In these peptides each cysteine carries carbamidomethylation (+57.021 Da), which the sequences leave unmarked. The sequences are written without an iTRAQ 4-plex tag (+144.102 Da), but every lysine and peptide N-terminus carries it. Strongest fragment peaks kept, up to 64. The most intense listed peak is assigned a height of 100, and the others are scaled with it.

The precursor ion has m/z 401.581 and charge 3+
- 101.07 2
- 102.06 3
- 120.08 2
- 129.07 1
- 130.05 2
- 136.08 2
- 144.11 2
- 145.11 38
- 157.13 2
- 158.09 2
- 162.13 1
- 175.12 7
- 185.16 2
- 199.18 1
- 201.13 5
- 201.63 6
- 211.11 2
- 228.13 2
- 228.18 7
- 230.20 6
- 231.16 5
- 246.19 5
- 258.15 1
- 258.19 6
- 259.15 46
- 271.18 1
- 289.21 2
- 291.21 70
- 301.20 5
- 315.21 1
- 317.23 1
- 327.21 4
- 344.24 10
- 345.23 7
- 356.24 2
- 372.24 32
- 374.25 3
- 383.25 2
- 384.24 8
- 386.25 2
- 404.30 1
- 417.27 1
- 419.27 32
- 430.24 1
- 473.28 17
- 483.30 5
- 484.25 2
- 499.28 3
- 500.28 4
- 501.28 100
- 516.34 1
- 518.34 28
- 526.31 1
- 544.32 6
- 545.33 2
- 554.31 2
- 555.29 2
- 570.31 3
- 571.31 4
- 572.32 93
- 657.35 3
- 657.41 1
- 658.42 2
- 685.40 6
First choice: NLEAIVQK
Confidence in the match: 99%
Elemental formula: C48[13C]6H95N13[15N]2O15
Monoisotopic mass: 1201.7274 Da
Bonds covered: 7 of 7
Protein's organism: Mus musculus
Precursor neutral mass: 1201.721 Da
Ions assigned:
ion	m/z
immonium Q	101.07
immonium E	102.06
tag ion	145.11
y2-17(2+)	201.63
VQ internal	228.13
a1	231.16
b1	259.15
y1	291.21
a2	344.24
b2	372.24
y2	419.27
a3	473.28
b3-17	484.25
b3	501.28
y3	518.34
a4	544.32
b4-18	554.31
b4-17	555.29
b4	572.32
a5	657.41
b5	685.40

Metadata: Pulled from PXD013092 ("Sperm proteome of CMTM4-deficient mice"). The sample derives from Mus musculus. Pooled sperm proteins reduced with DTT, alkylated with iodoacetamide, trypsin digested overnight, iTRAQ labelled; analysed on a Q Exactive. Sample details: material: sperm; itraq mix: Cmtm4 knockout and wild type. Peptides were generated by digestion with trypsin. Instrument = Q Exactive.